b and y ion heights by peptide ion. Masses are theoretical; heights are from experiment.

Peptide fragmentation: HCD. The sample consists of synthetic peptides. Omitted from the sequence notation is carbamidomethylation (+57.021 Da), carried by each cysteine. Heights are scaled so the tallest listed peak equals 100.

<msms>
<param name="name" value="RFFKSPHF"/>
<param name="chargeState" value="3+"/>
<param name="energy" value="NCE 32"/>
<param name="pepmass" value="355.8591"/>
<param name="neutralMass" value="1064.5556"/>
<mzs>166.086 303.145 304.177 333.690 400.198 450.746 451.245 487.230 579.340</mzs>
<intensities>61 100 67 13 33 12 56 15 27</intensities>
<ion>"y1" "y2" "b2" "b5++" "y3" "b7++" "b3" "y4" "b4"</ion>
</msms>

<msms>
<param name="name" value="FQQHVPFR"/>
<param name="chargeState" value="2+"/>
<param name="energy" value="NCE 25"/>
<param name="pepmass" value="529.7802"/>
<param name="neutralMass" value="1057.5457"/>
<mzs>175.119 276.134 322.187 328.187 392.217 404.193 419.240 456.246 518.309 541.252 640.320 655.367 783.426 884.441</mzs>
<intensities>9 46 2 4 17 12 100 14 39 23 45 60 80 3</intensities>
<ion>"y1" "b2" "y2" "y5++" "y6++" "b3" "y3" "y7++" "y4" "b4" "b5" "y5" "y6" "b7"</ion>
</msms>

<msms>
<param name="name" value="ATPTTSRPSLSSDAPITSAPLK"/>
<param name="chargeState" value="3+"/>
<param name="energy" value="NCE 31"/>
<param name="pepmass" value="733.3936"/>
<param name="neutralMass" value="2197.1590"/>
<mzs>147.113 173.092 260.197 357.250 413.755 428.287 449.274 515.319 616.366 651.320 715.373 729.451 742.404 820.454 826.503 863.970 897.540 914.494 965.018 1012.567 1013.544 1099.599 1186.631 1301.633 1372.670 1483.800</mzs>
<intensities>12 33 5 64 65 11 5 15 49 1 3 18 3 3 96 14 18 56 58 10 100 8 6 5 4 2</intensities>
<ion>"y1" "b2" "y2" "y3" "y8++" "y4" "y9++" "y5" "y6" "b13++" "b7" "y7" "y15++" "y16++" "y8" "y17++" "y9" "y18++" "y19++" "y10" "y20++" "y11" "y12" "b13" "b14" "y15"</ion>
</msms>

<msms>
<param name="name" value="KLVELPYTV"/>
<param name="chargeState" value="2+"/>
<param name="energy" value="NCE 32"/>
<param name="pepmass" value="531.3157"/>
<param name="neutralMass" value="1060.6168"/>
<mzs>118.086 219.134 242.186 340.721 341.255 470.297 472.776 479.250 583.381 592.334 680.434 843.497 944.545</mzs>
<intensities>48 79 7 7 9 12 6 17 100 4 22 75 24</intensities>
<ion>"y1" "y2" "b2" "b6++" "b3" "b4" "b8++" "y4" "b5" "y5" "b6" "b7" "b8"</ion>
</msms>